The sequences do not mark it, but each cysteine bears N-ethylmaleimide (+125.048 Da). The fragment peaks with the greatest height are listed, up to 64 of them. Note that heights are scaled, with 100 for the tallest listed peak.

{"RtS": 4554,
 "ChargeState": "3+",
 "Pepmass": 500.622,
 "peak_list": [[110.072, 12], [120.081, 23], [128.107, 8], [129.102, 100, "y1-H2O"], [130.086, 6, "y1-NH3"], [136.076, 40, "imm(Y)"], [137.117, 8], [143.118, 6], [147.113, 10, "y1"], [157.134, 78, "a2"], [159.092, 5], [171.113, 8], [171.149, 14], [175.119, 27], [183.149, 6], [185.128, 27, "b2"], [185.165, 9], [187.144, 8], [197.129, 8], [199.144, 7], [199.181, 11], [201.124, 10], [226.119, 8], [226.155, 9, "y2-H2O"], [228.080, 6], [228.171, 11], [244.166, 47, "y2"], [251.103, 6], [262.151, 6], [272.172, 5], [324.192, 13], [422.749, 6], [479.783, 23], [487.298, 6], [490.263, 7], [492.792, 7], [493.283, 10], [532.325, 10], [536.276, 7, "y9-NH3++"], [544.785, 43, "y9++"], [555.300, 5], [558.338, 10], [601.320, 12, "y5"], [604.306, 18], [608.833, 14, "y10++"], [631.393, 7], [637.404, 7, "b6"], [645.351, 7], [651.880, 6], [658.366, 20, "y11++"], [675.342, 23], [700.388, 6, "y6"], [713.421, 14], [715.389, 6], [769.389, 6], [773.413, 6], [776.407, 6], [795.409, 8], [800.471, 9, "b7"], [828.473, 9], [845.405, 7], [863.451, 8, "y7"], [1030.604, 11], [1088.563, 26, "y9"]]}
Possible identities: {"ALVKPQYVDQ[+0.9840]IPK": "95%"}
Calculated monoisotopic mass: 1498.8395 Da
Matched intensity: 52%
Bond coverage: 8 of 12
Protein match: Protein Pixie (pix, Q9VSS1)
Location: 174-186
Taxon: Drosophila melanogaster
Observed mass: 1498.844 Da

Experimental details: The sample was sourced from Drosophila melanogaster. Recorded for this sample: strain: S2R+; material: cells; silac mix: Hakai knockdown (heavy) vs lacZ control knockdown (light), forward. Cleaved with trypsin. Instrument: Q Exactive Plus (fragmentation by HCD).